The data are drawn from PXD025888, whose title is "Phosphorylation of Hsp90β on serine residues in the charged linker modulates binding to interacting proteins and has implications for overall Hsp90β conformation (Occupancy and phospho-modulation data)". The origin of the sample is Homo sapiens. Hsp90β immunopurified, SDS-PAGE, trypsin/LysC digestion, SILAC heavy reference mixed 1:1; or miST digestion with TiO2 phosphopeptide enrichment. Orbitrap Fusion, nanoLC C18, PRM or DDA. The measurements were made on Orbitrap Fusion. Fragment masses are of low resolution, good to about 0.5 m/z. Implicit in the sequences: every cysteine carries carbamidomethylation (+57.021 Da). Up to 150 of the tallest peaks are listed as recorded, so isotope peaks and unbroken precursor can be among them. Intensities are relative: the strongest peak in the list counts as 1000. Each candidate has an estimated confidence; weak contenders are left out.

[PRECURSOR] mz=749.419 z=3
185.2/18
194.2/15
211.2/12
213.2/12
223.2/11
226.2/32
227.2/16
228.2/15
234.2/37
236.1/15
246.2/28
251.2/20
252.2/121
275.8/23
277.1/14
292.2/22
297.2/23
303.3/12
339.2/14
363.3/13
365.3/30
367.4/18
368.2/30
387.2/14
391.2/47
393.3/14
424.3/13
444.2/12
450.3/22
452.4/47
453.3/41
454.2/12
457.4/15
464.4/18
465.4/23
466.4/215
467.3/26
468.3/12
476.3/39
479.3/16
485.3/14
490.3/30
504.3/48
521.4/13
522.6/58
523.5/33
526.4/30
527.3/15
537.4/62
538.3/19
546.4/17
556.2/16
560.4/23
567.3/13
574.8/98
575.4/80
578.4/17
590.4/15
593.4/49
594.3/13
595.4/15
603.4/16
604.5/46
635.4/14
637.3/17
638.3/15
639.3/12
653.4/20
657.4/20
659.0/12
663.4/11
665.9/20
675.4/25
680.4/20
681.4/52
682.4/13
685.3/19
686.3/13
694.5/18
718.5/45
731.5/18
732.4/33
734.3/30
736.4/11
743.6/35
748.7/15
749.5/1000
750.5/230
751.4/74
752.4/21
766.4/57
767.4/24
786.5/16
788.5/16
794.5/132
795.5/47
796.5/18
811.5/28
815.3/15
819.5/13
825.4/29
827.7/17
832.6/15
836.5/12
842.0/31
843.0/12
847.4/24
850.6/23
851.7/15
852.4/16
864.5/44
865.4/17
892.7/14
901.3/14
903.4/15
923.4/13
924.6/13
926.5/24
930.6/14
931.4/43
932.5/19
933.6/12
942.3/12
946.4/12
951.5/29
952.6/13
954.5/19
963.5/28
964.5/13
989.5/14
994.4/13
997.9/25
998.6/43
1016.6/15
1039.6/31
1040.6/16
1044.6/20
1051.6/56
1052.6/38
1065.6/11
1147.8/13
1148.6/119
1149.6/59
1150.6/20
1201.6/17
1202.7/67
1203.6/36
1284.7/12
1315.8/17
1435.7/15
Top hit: R(+10.01)TGQPMIHIYLDK(+8.01)ETGK(+8.01)PK(+8.01), 0.99
Modified residues: a heavy SILAC label on R1, a heavy SILAC label on K13, a heavy SILAC label on K17 and a heavy SILAC label on K19
Chemical formula: C74[13C]24H162N18[15N]10O28S
Calculated mass: 2245.2343 Da
Matched intensity: 22%
Bonds covered: 11 of 18
Protein's organism: Homo sapiens
Neutral mass: 2245.235 Da
Order taken from the database: R1-P5, T15-K17, P18-K19
Peaks accounted for:
y2 252.2
y5 546.4
y6 675.4
y7 811.5
y8 926.5
y9 1039.6
y10 1202.7
y11 1315.8
b5^2 275.8
b6 681.4
b7 794.5
b8 931.4
b8^2 466.4
b9 1044.6
b10^2 604.5
b12 1435.7
b13^2 786.5
y2-H2O 234.2
y6-H2O 657.4
b2-NH3 251.2
b6-H2O 663.4
a3 297.2
precursor-H2O^3 743.6
b6 13C 682.4
b7 13C 795.5
b8 13C 932.5
y9 13C 1040.6
y10 13C 1203.6